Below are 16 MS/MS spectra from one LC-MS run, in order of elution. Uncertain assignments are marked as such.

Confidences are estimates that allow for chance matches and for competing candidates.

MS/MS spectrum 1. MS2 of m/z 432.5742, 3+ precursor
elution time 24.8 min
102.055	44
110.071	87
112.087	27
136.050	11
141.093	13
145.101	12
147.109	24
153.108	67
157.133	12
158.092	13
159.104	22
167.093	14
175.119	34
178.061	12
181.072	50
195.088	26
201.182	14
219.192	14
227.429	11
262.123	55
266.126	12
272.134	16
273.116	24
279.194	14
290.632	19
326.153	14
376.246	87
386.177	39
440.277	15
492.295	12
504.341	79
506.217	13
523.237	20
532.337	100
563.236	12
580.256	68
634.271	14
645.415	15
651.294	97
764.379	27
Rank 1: (+304.21)-AGVLAGHD(-18.01)NR, 90%
Measured neutral mass: 1294.701 Da
Order not shown by the fragments: G2-V3, D8-N9
Fragment assignments:
102.055	44 "unknown"
110.071	87 "Imm-H"
112.087	27 "Imm-R-17"
136.050	11 "unknown"
141.093	13 "unknown"
145.101	12 "unknown"
147.109	24 "unknown"
153.108	67 "unknown"
157.133	12 "unknown"
158.092	13 "y1-17"
159.104	22 "unknown"
167.093	14 "int. GH-28"
175.119	34 "y1"
178.061	12 "unknown"
181.072	50 "unknown"
195.088	26 "int. GH"
201.182	14 "unknown"
219.192	14 "unknown"
227.429	11 "unknown"
262.123	55 "y4^2"
266.126	12 "unknown"
272.134	16 "y2-17"
273.116	24 "unknown"
279.194	14 "unknown"
290.632	19 "y5^2"
326.153	14 "y6^2"
376.246	87 "b1"
386.177	39 "y3"
440.277	15 "unknown"
492.295	12 "unknown"
504.341	79 "a3"
506.217	13 "y4-17"
523.237	20 "y4"
532.337	100 "b3"
563.236	12 "y5-17"
580.256	68 "y5"
634.271	14 "y6-17"
645.415	15 "b4"
651.294	97 "y6"
764.379	27 "y7"

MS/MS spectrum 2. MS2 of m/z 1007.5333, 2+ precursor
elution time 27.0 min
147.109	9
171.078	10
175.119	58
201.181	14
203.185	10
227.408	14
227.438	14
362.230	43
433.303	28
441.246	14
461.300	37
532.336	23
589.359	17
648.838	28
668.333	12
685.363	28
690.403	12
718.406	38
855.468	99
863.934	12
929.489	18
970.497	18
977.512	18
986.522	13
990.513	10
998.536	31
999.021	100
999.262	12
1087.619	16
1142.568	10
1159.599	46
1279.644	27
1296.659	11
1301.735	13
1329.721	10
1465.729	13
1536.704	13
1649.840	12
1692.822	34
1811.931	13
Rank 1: (+304.21)-GVAGEP(+15.99)GRDGLP(+15.99)GGP(+15.99)GLR, 70%; else something unlisted, 30%
Measured neutral mass: 2013.052 Da
Fragment assignments:
147.109	9 "unknown"
171.078	10 "int. P(+15.99)G"
175.119	58 "y1"
201.181	14 "unknown"
203.185	10 "unknown"
227.408	14 "unknown"
227.438	14 "unknown"
362.230	43 "b1"
433.303	28 "a2"
441.246	14 "y4-17"
461.300	37 "b2"
532.336	23 "b3"
589.359	17 "b4"
648.838	28 "y13^2"
668.333	12 "y7-17"
685.363	28 "y7"
690.403	12 "a5"
718.406	38 "b5"
855.468	99 "y9"
863.934	12 "b16^2"
929.489	18 "unknown"
970.497	18 "y10"
977.512	18 "unknown"
986.522	13 "unknown"
990.513	10 "unknown"
998.536	31 "prec-18^2"
999.021	100 "prec-17^2"
999.262	12 "unknown"
1087.619	16 "unknown"
1142.568	10 "b9-17"
1159.599	46 "b9"
1279.644	27 "y13-17"
1296.659	11 "y13"
1301.735	13 "unknown"
1329.721	10 "b11"
1465.729	13 "y15-17"
1536.704	13 "unknown"
1649.840	12 "unknown"
1692.822	34 "unknown"
1811.931	13 "unknown"

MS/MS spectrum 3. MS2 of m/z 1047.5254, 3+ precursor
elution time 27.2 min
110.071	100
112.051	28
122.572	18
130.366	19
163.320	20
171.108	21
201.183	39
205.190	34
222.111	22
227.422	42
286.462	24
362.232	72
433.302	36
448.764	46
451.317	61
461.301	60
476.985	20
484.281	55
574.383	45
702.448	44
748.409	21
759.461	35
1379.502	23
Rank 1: (+304.21)-GVLQGHAIQETDDTSHQEAAC(+57.02)HK(+304.21), 90%
Measured neutral mass: 3139.554 Da
Order not shown by the fragments: I8-A20, C21-H22
Fragment assignments:
110.071	100 "Imm-H"
112.051	28 "unknown"
122.572	18 "unknown"
130.366	19 "unknown"
163.320	20 "unknown"
171.108	21 "unknown"
201.183	39 "unknown"
205.190	34 "unknown"
222.111	22 "unknown"
227.422	42 "unknown"
286.462	24 "unknown"
362.232	72 "b1"
433.302	36 "a2"
448.764	46 "b6^2"
451.317	61 "y1"
461.301	60 "b2"
476.985	20 "unknown"
484.281	55 "b7^2"
574.383	45 "b3"
702.448	44 "b4"
748.409	21 "y3"
759.461	35 "b5"
1379.502	23 "unknown"

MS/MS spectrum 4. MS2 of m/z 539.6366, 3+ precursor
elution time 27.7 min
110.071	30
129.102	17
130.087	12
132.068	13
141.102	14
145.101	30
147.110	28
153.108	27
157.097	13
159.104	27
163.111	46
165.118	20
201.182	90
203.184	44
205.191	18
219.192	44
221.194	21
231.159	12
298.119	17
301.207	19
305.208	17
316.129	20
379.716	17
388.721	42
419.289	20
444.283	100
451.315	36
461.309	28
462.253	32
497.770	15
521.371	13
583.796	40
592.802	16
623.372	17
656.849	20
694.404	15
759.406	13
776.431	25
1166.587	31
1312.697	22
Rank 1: (+304.21)-RPW(+31.99)FAGDK(+304.21), 90%
Measured neutral mass: 1615.888 Da
Order not shown by the fragments: P2-W3, G6-D7
Fragment assignments:
110.071	30 "unknown"
129.102	17 "unknown"
130.087	12 "unknown"
132.068	13 "unknown"
141.102	14 "unknown"
145.101	30 "unknown"
147.110	28 "unknown"
153.108	27 "unknown"
157.097	13 "unknown"
159.104	27 "unknown"
163.111	46 "unknown"
165.118	20 "unknown"
201.182	90 "unknown"
203.184	44 "unknown"
205.191	18 "unknown"
219.192	44 "unknown"
221.194	21 "unknown"
231.159	12 "b1^2"
298.119	17 "unknown"
301.207	19 "unknown"
305.208	17 "unknown"
316.129	20 "unknown"
379.716	17 "b3-18^2"
388.721	42 "b3^2"
419.289	20 "unknown"
444.283	100 "unknown"
451.315	36 "y1"
461.309	28 "b1"
462.253	32 "b4^2"
497.770	15 "b5^2"
521.371	13 "unknown"
583.796	40 "b7^2"
592.802	16 "unknown"
623.372	17 "y3"
656.849	20 "unknown"
694.404	15 "y4"
759.406	13 "b3-17"
776.431	25 "b3"
1166.587	31 "b7"
1312.697	22 "unknown"

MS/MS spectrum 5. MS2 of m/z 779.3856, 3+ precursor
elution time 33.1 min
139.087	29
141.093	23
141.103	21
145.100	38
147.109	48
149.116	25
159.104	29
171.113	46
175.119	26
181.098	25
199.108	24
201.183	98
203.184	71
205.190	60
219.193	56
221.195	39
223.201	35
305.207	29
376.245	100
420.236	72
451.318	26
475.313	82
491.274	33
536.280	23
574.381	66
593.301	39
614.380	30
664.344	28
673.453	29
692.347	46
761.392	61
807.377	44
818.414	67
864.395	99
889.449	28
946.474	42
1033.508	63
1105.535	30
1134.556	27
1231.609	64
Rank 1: (+304.21)-DASNN(+0.98)GIGAPTSGAGPAGPYTR, 98%
Measured neutral mass: 2335.135 Da
Order not shown by the fragments: S3-N4, I7-A9, P19-T21
Fragment assignments:
139.087	29 "unknown"
141.093	23 "unknown"
141.103	21 "unknown"
145.100	38 "unknown"
147.109	48 "unknown"
149.116	25 "unknown"
159.104	29 "unknown"
171.113	46 "int. GI"
175.119	26 "y1"
181.098	25 "int. PT-18"
199.108	24 "int. PT"
201.183	98 "unknown"
203.184	71 "unknown"
205.190	60 "unknown"
219.193	56 "unknown"
221.195	39 "unknown"
223.201	35 "unknown"
305.207	29 "unknown"
376.245	100 "unknown"
420.236	72 "b1"
451.318	26 "unknown"
475.313	82 "unknown"
491.274	33 "b2"
536.280	23 "y4"
574.381	66 "unknown"
593.301	39 "y5"
614.380	30 "unknown"
664.344	28 "y6"
673.453	29 "unknown"
692.347	46 "b4"
761.392	61 "y7"
807.377	44 "b5"
818.414	67 "y8"
864.395	99 "b6"
889.449	28 "y9"
946.474	42 "y10"
1033.508	63 "y11"
1105.535	30 "b9"
1134.556	27 "y12"
1231.609	64 "y13"

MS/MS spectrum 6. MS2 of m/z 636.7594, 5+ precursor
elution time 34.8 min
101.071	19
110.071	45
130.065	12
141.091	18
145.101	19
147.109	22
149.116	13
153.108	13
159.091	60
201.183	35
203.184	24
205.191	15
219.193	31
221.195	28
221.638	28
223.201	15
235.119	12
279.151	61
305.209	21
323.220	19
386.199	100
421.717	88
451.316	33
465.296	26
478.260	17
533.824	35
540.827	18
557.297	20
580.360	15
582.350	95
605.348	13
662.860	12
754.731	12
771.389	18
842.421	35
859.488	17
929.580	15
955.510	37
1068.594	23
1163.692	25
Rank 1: (+304.21)-K(+304.21)VEN(+0.98)EDM(+15.99)NK(+304.21)DQILLEK(+304.21), 60%; else something unlisted, 40%
Measured neutral mass: 3178.761 Da
Fragment assignments:
101.071	19 "Imm-Q"
110.071	45 "unknown"
130.065	12 "unknown"
141.091	18 "unknown"
145.101	19 "unknown"
147.109	22 "unknown"
149.116	13 "unknown"
153.108	13 "unknown"
159.091	60 "unknown"
201.183	35 "unknown"
203.184	24 "unknown"
205.191	15 "unknown"
219.193	31 "unknown"
221.195	28 "unknown"
221.638	28 "unknown"
223.201	15 "unknown"
235.119	12 "unknown"
279.151	61 "unknown"
305.209	21 "cleaved tag"
323.220	19 "unknown"
386.199	100 "unknown"
421.717	88 "unknown"
451.316	33 "y1"
465.296	26 "unknown"
478.260	17 "unknown"
533.824	35 "unknown"
540.827	18 "b4^2"
557.297	20 "unknown"
580.360	15 "y2"
582.350	95 "unknown"
605.348	13 "b5^2"
662.860	12 "b6^2"
754.731	12 "unknown"
771.389	18 "unknown"
842.421	35 "unknown"
859.488	17 "unknown"
929.580	15 "unknown"
955.510	37 "unknown"
1068.594	23 "unknown"
1163.692	25 "unknown"

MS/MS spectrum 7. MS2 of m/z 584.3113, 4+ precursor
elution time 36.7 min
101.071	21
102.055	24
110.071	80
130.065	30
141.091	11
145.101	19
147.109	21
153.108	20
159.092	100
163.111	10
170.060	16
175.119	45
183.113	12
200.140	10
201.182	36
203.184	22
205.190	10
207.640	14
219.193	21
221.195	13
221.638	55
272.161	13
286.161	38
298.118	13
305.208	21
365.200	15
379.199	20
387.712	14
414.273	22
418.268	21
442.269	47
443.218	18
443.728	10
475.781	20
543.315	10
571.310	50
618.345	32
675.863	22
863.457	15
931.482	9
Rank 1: (+304.21)-HEWQVN(+0.98)GLDDIK(+304.21)DR, 98%
Protein: Cofilin 2 (CFL2, A0A8C2R3H9)
Measured neutral mass: 2333.216 Da
Order not shown by the fragments: Q4-V5, G7-D9, I11-D13
Fragment assignments:
101.071	21 "Imm-Q"
102.055	24 "Imm-E"
110.071	80 "Imm-H"
130.065	30 "unknown"
141.091	11 "unknown"
145.101	19 "unknown"
147.109	21 "unknown"
153.108	20 "unknown"
159.092	100 "Imm-W"
163.111	10 "unknown"
170.060	16 "unknown"
175.119	45 "y1"
183.113	12 "unknown"
200.140	10 "unknown"
201.182	36 "unknown"
203.184	22 "unknown"
205.190	10 "unknown"
207.640	14 "unknown"
219.193	21 "unknown"
221.195	13 "unknown"
221.638	55 "b1^2"
272.161	13 "unknown"
286.161	38 "b2^2"
298.118	13 "unknown"
305.208	21 "unknown"
365.200	15 "unknown"
379.199	20 "b3^2"
387.712	14 "unknown"
414.273	22 "a1"
418.268	21 "y4^2"
442.269	47 "b1"
443.218	18 "unknown"
443.728	10 "unknown"
475.781	20 "y5^2"
543.315	10 "a2"
571.310	50 "b2"
618.345	32 "y8^2"
675.863	22 "y9^2"
863.457	15 "unknown"
931.482	9 "unknown"

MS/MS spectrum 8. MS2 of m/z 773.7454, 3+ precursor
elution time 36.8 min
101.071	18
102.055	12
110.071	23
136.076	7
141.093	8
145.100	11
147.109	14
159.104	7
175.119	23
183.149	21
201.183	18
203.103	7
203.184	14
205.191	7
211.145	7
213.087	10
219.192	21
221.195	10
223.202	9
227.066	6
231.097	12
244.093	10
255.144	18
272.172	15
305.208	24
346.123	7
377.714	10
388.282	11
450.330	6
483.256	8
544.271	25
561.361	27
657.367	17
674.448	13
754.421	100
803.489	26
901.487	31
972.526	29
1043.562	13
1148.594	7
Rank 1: K(+304.21)QLETEDQAAFPLGGASPR, 90%; else (+304.21)-KQLETEDQAAFPLGGASPR, 10%
Measured neutral mass: 2318.214 Da
Order not shown by the fragments: K1-Q2, T5-Q8, L13-S17
Fragment assignments (best match):
101.071	18 "Imm-Q"
102.055	12 "Imm-E"
110.071	23 "unknown"
136.076	7 "unknown"
141.093	8 "unknown"
145.100	11 "unknown"
147.109	14 "unknown"
159.104	7 "unknown"
175.119	23 "y1"
183.149	21 "int. PL-28"
201.183	18 "unknown"
203.103	7 "int. ET-28"
203.184	14 "unknown"
205.191	7 "unknown"
211.145	7 "int. PL"
213.087	10 "int. ET-18"
219.192	21 "unknown"
221.195	10 "unknown"
223.202	9 "unknown"
227.066	6 "unknown"
231.097	12 "int. ET"
244.093	10 "int. DQ"
255.144	18 "y2-17"
272.172	15 "y2"
305.208	24 "unknown"
346.123	7 "int. TED"
377.714	10 "y8^2"
388.282	11 "unknown"
450.330	6 "unknown"
483.256	8 "int. PLGGAS"
544.271	25 "unknown"
561.361	27 "b2"
657.367	17 "y7"
674.448	13 "b3"
754.421	100 "y8"
803.489	26 "b4"
901.487	31 "y9"
972.526	29 "y10"
1043.562	13 "y11"
1148.594	7 "unknown"

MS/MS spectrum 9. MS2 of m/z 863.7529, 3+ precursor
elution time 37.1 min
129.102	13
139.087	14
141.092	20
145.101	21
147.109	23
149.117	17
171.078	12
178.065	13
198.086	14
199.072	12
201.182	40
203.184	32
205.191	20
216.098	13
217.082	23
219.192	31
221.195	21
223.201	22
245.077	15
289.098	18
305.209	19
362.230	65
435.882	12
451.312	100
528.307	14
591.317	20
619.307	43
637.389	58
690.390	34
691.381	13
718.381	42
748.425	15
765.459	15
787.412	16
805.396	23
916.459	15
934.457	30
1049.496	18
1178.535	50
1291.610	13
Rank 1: (+304.21)-GPC(+57.02)VSEN(+0.98)EIGTGGTC(+57.02)QWK(+304.21), 99%
Measured neutral mass: 2588.237 Da
Order not shown by the fragments: P2-C3, S5-E6, G10-C15
Fragment assignments:
129.102	13 "unknown"
139.087	14 "unknown"
141.092	20 "unknown"
145.101	21 "unknown"
147.109	23 "unknown"
149.117	17 "unknown"
171.078	12 "unknown"
178.065	13 "unknown"
198.086	14 "int. GTG-18"
199.072	12 "int. SE-18"
201.182	40 "unknown"
203.184	32 "unknown"
205.191	20 "unknown"
216.098	13 "int. GTG"
217.082	23 "int. SE"
219.192	31 "unknown"
221.195	21 "unknown"
223.201	22 "unknown"
245.077	15 "int. EN(+0.98)"
289.098	18 "unknown"
305.209	19 "cleaved tag"
362.230	65 "b1"
435.882	12 "unknown"
451.312	100 "y1"
528.307	14 "unknown"
591.317	20 "a3"
619.307	43 "b3"
637.389	58 "y2"
690.390	34 "a4"
691.381	13 "unknown"
718.381	42 "b4"
748.425	15 "y3-17"
765.459	15 "y3"
787.412	16 "b5-18"
805.396	23 "unknown"
916.459	15 "b6-18"
934.457	30 "b6"
1049.496	18 "b7"
1178.535	50 "b8"
1291.610	13 "b9"

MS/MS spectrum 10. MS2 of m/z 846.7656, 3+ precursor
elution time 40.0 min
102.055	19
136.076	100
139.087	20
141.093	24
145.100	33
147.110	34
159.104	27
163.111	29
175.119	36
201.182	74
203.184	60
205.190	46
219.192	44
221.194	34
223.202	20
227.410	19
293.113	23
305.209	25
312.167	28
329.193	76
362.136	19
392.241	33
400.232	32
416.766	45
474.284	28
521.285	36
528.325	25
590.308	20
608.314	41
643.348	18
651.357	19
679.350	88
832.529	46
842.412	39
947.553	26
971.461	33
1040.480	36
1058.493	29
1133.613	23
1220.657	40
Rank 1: (+304.21)-SESAYESFLSADDK(+304.21)APGR, 99%
Protein: Microtubule associated protein 1B (MAP1B, A0A452EI94)
Measured neutral mass: 2537.275 Da
Order not shown by the fragments: F8-L9, A11-D12, P16-G17
Fragment assignments:
102.055	19 "Imm-E"
136.076	100 "Imm-Y"
139.087	20 "unknown"
141.093	24 "unknown"
145.100	33 "unknown"
147.110	34 "unknown"
159.104	27 "unknown"
163.111	29 "unknown"
175.119	36 "y1"
201.182	74 "unknown"
203.184	60 "unknown"
205.190	46 "unknown"
219.192	44 "unknown"
221.194	34 "unknown"
223.202	20 "unknown"
227.410	19 "unknown"
293.113	23 "int. YE"
305.209	25 "cleaved tag"
312.167	28 "y3-17"
329.193	76 "y3"
362.136	19 "unknown"
392.241	33 "b1"
400.232	32 "y4"
416.766	45 "y5^2"
474.284	28 "y6^2"
521.285	36 "b2"
528.325	25 "unknown"
590.308	20 "b3-18"
608.314	41 "b3"
643.348	18 "unknown"
651.357	19 "a4"
679.350	88 "b4"
832.529	46 "y5"
842.412	39 "b5"
947.553	26 "y6"
971.461	33 "b6"
1040.480	36 "b7-18"
1058.493	29 "b7"
1133.613	23 "y8"
1220.657	40 "y9"

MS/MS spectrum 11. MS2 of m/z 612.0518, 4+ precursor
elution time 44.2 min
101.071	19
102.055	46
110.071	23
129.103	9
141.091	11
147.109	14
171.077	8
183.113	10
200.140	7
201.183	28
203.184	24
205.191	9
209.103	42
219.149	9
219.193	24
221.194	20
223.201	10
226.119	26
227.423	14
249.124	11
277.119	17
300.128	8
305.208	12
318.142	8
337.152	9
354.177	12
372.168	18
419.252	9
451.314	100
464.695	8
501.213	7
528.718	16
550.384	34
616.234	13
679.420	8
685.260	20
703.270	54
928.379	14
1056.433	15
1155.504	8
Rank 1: AHYEDSPQQVFSTEFEVK(+304.21), 99%
Measured neutral mass: 2444.178 Da
Order not shown by the fragments: A1-H2, P7-Q8, F11-F15
Fragment assignments:
101.071	19 "Imm-Q"
102.055	46 "Imm-E"
110.071	23 "Imm-H"
129.103	9 "unknown"
141.091	11 "unknown"
147.109	14 "unknown"
171.077	8 "unknown"
183.113	10 "unknown"
200.140	7 "unknown"
201.183	28 "unknown"
203.184	24 "unknown"
205.191	9 "unknown"
209.103	42 "b2"
219.149	9 "unknown"
219.193	24 "unknown"
221.194	20 "unknown"
223.201	10 "unknown"
226.119	26 "int. PQ"
227.423	14 "unknown"
249.124	11 "int. EF-28"
277.119	17 "int. EF"
300.128	8 "unknown"
305.208	12 "unknown"
318.142	8 "unknown"
337.152	9 "unknown"
354.177	12 "int. PQQ"
372.168	18 "b3"
419.252	9 "unknown"
451.314	100 "y1"
464.695	8 "b8^2"
501.213	7 "b4"
528.718	16 "b9^2"
550.384	34 "y2"
616.234	13 "b5"
679.420	8 "y3"
685.260	20 "b6-18"
703.270	54 "b6"
928.379	14 "b8"
1056.433	15 "b9"
1155.504	8 "b10"

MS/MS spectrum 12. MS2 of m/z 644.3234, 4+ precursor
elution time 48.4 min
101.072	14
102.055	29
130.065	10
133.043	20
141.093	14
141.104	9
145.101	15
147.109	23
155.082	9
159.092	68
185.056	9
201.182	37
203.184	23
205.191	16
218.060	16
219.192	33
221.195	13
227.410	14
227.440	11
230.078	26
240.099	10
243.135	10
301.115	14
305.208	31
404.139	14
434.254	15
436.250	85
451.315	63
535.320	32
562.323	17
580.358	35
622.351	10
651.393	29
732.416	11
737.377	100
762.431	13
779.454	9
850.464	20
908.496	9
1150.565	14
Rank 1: (+304.21)-MVSDINN(+0.98)AWGC(+57.02)LEQAEK(+304.21), 60%; else (+304.21)-MVSDIN(+0.98)NAWGC(+57.02)LEQAEK(+304.21), 40%
Protein: Actinin alpha 1 (ACTN1, A0A452ETN5)
Measured neutral mass: 2573.264 Da
Fragment assignments (best match):
101.072	14 "Imm-Q"
102.055	29 "Imm-E"
130.065	10 "unknown"
133.043	20 "Imm-C(cam)"
141.093	14 "unknown"
141.104	9 "unknown"
145.101	15 "unknown"
147.109	23 "unknown"
155.082	9 "unknown"
159.092	68 "Imm-W"
185.056	9 "unknown"
201.182	37 "unknown"
203.184	23 "unknown"
205.191	16 "unknown"
218.060	16 "int. GC(+57.02)"
219.192	33 "unknown"
221.195	13 "unknown"
227.410	14 "unknown"
227.440	11 "unknown"
230.078	26 "int. NN(+0.98)"
240.099	10 "unknown"
243.135	10 "int. LE"
301.115	14 "int. NN(+0.98)A"
305.208	31 "unknown"
404.139	14 "int. WGC(+57.02)"
434.254	15 "unknown"
436.250	85 "b1"
451.315	63 "y1"
535.320	32 "b2"
562.323	17 "unknown"
580.358	35 "y2"
622.351	10 "b3"
651.393	29 "y3"
732.416	11 "unknown"
737.377	100 "b4"
762.431	13 "y4-17"
779.454	9 "y4"
850.464	20 "b5"
908.496	9 "y5"
1150.565	14 "b8"

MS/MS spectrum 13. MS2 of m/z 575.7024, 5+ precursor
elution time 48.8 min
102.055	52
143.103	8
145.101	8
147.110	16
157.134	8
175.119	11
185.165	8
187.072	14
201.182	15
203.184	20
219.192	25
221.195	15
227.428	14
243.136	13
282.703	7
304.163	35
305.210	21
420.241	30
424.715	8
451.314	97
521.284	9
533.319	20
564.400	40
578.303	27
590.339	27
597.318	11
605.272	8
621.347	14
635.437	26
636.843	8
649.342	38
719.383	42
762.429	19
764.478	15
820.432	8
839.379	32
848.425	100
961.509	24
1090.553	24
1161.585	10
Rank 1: (+304.21)-TDGALLVN(+0.98)AM(+15.99)FFK(+304.21)PHWDER selected as M+2, 70%; else (+304.21)-TDGALLVNAM(+15.99)FFK(+304.21)PHWDER selected as M+3, 10%; else something unlisted, 20%
Measured neutral mass: 2873.476 Da (M+2 peak)
Fragment assignments (best match):
102.055	52 "Imm-E"
143.103	8 "unknown"
145.101	8 "unknown"
147.110	16 "unknown"
157.134	8 "unknown"
175.119	11 "y1"
185.165	8 "unknown"
187.072	14 "unknown"
201.182	15 "unknown"
203.184	20 "unknown"
219.192	25 "unknown"
221.195	15 "unknown"
227.428	14 "unknown"
243.136	13 "unknown"
282.703	7 "unknown"
304.163	35 "y2"
305.210	21 "cleaved tag"
420.241	30 "unknown"
424.715	8 "unknown"
451.314	97 "unknown"
521.284	9 "b2"
533.319	20 "unknown"
564.400	40 "unknown"
578.303	27 "b3"
590.339	27 "unknown"
597.318	11 "unknown"
605.272	8 "y4"
621.347	14 "a4"
635.437	26 "unknown"
636.843	8 "unknown"
649.342	38 "b4"
719.383	42 "unknown"
762.429	19 "b5"
764.478	15 "unknown"
820.432	8 "unknown"
839.379	32 "y6"
848.425	100 "y10-17^2"
961.509	24 "unknown"
1090.553	24 "unknown"
1161.585	10 "unknown"

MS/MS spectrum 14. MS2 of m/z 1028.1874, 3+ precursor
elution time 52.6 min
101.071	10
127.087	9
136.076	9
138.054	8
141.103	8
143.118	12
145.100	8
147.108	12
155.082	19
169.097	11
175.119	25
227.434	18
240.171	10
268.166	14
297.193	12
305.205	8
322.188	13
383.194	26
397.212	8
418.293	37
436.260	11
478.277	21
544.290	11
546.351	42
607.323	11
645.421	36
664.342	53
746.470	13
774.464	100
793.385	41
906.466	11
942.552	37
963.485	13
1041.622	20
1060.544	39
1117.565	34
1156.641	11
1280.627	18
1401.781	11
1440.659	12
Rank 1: (+304.21)-LQVEPAVDTSGIQC(+57.02)YGPGIEGQ(+0.98)GVFR, 98%
Measured neutral mass: 3081.540 Da
Order not shown by the fragments: P5-A6, T9-Q13, G23-V24
Fragment assignments:
101.071	10 "Imm-Q"
127.087	9 "int. GP-28"
136.076	9 "Imm-Y"
138.054	8 "unknown"
141.103	8 "int. PA-28"
143.118	12 "unknown"
145.100	8 "unknown"
147.108	12 "unknown"
155.082	19 "int. GP"
169.097	11 "int. PA"
175.119	25 "y1"
227.434	18 "unknown"
240.171	10 "unknown"
268.166	14 "int. PAV"
297.193	12 "unknown"
305.205	8 "unknown"
322.188	13 "y2"
383.194	26 "int. PAVD"
397.212	8 "unknown"
418.293	37 "b1"
436.260	11 "unknown"
478.277	21 "y4"
544.290	11 "unknown"
546.351	42 "b2"
607.323	11 "y5"
645.421	36 "b3"
664.342	53 "y6"
746.470	13 "a4"
774.464	100 "b4"
793.385	41 "y7"
906.466	11 "y8"
942.552	37 "b6"
963.485	13 "y9"
1041.622	20 "b7"
1060.544	39 "y10"
1117.565	34 "y11"
1156.641	11 "b8"
1280.627	18 "y12"
1401.781	11 "unknown"
1440.659	12 "y13"

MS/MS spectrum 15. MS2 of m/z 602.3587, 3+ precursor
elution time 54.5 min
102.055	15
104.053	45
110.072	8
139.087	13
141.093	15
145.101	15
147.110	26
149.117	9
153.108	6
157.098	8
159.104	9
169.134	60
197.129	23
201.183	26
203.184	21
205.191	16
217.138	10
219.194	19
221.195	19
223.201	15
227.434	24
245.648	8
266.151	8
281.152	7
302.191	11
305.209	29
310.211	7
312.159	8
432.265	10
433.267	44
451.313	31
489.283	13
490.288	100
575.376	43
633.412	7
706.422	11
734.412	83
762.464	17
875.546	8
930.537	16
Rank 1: (+304.21)-QGLMPVLES(-18.01)LK(+304.21), 80%; else (+304.21)-QGLMPVLE(-18.01)SLK(+304.21), 5%
Measured neutral mass: 1804.054 Da
Fragment assignments (best match):
102.055	15 "Imm-E"
104.053	45 "Imm-M"
110.072	8 "unknown"
139.087	13 "unknown"
141.093	15 "unknown"
145.101	15 "unknown"
147.110	26 "unknown"
149.117	9 "unknown"
153.108	6 "unknown"
157.098	8 "unknown"
159.104	9 "unknown"
169.134	60 "int. PV-28"
197.129	23 "int. PV"
201.183	26 "unknown"
203.184	21 "unknown"
205.191	16 "unknown"
217.138	10 "unknown"
219.194	19 "unknown"
221.195	19 "unknown"
223.201	15 "unknown"
227.434	24 "unknown"
245.648	8 "unknown"
266.151	8 "unknown"
281.152	7 "unknown"
302.191	11 "unknown"
305.209	29 "cleaved tag"
310.211	7 "int. PVL"
312.159	8 "unknown"
432.265	10 "unknown"
433.267	44 "b1"
451.313	31 "y1"
489.283	13 "unknown"
490.288	100 "b2"
575.376	43 "a3"
633.412	7 "y3"
706.422	11 "unknown"
734.412	83 "b4"
762.464	17 "y4"
875.546	8 "y5"
930.537	16 "b6"

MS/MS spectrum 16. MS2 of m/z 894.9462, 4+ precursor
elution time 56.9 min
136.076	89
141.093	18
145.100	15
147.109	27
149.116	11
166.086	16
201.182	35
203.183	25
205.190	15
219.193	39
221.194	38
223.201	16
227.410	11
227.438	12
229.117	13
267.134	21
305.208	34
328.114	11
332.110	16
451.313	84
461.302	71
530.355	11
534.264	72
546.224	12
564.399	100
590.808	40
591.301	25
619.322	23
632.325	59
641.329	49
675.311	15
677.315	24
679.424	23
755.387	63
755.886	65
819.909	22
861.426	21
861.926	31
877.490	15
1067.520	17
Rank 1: (+304.21)-RPC(+57.02)FSDLTLDETYVPK(+304.21)PFDGESFTF, 90%
Measured neutral mass: 3575.756 Da
Order not shown by the fragments: R1-D6, L9-D10, T12-F23
Fragment assignments:
136.076	89 "Imm-Y"
141.093	18 "unknown"
145.100	15 "unknown"
147.109	27 "unknown"
149.116	11 "unknown"
166.086	16 "y1"
201.182	35 "unknown"
203.183	25 "unknown"
205.190	15 "unknown"
219.193	39 "unknown"
221.194	38 "unknown"
223.201	16 "unknown"
227.410	11 "unknown"
227.438	12 "unknown"
229.117	13 "unknown"
267.134	21 "y2"
305.208	34 "unknown"
328.114	11 "unknown"
332.110	16 "unknown"
451.313	84 "unknown"
461.302	71 "unknown"
530.355	11 "unknown"
534.264	72 "b6^2"
546.224	12 "unknown"
564.399	100 "unknown"
590.808	40 "b7^2"
591.301	25 "unknown"
619.322	23 "unknown"
632.325	59 "b8-18^2"
641.329	49 "b8^2"
675.311	15 "unknown"
677.315	24 "unknown"
679.424	23 "unknown"
755.387	63 "b10^2"
755.886	65 "b10^2 isotope"
819.909	22 "b11^2"
861.426	21 "b12-18^2"
861.926	31 "b12-17^2"
877.490	15 "unknown"
1067.520	17 "b6"

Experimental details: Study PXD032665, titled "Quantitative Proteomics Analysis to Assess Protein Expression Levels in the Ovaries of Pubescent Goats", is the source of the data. The sample derives from Capra hircus. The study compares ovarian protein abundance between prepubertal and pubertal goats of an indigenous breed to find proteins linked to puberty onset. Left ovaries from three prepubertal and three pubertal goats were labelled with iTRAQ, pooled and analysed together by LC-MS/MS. Recorded for this sample: strain: Anhui white goat; material: ovary; itraq mix: prepubertal and pubertal ovaries. The peptides come from proteins digested with trypsin. MS instrument: Q Exactive HF.